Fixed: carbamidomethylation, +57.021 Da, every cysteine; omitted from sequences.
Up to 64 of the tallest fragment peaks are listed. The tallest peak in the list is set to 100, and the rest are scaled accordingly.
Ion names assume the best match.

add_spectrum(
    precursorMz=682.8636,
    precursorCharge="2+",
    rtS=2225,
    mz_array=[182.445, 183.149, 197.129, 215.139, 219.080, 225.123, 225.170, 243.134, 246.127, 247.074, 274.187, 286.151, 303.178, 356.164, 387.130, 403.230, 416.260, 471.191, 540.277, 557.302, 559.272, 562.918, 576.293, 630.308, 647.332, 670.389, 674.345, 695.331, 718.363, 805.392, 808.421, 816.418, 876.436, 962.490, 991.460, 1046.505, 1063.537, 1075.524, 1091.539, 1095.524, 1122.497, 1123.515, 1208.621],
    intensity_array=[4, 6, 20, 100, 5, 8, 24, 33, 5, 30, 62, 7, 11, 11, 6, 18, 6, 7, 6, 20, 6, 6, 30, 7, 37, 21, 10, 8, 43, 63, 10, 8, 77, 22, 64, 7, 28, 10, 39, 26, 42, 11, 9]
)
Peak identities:
274.19  y2+
403.23  y3+
540.28  b5-NH3+
557.30  b5+
670.39  b6+
674.35  precursor-NH3++
695.33  y5+
808.42  y6+
816.42  b7-NH3+
962.49  b8+
991.46  y8-NH3+
1063.54  a9+
1091.54  b9+
1095.52  y9+
1208.62  y10+
Best candidate: RISAEIYEEVR
P(correct): 0.99
PTMs: none
Chemical formula: C59H97N17O20
Calculated monoisotopic mass: 1363.7096 Da
Error: +2.2 ppm
Share of listed intensity explained: 36%
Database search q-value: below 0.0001
Observed mass: 1363.713 Da
Apparently also in the isolation window: ELMDASAACIQR, 2+, precursor 682.82. Ions: b2+ 243.13, y2+ 303.18, y3+ 416.26, y4+ 576.29, y5+ 647.33, y6+ 718.36, y8+ 876.44, y10+ 1122.50

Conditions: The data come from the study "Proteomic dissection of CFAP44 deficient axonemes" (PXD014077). The sample analysed here came from Leishmania mexicana MHOM/GT/2001/U1103. Sample conditions: strain: MHOM/GT/2001/U1103 Cas9 T7; material: flagellar skeletons (axonemes) of promastigotes; genotype: parental (Cas9 T7); extract: detergent- and salt-insoluble flagellar skeleton fraction. The protease used was trypsin. Acquisition details: instrument Q Exactive, fragmentation HCD.